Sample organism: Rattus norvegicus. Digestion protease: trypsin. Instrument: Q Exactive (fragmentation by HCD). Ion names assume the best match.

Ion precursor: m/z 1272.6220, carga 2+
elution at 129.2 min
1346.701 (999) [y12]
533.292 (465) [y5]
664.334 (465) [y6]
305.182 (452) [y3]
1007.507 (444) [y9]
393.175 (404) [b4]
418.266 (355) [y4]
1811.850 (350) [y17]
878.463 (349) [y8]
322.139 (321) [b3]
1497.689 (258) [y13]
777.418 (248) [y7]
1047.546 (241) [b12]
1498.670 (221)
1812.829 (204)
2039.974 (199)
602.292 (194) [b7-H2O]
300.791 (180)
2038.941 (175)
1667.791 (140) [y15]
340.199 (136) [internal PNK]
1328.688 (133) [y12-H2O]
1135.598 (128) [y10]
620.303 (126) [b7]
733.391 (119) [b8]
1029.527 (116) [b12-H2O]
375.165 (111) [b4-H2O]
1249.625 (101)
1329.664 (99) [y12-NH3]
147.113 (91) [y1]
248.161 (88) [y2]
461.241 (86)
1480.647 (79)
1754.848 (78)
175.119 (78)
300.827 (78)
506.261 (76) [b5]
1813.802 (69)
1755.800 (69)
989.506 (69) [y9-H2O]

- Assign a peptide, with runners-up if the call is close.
  SAYALGGLGSGIC[Trioxidation]PNKETLMDLGTK
P(correct): 90%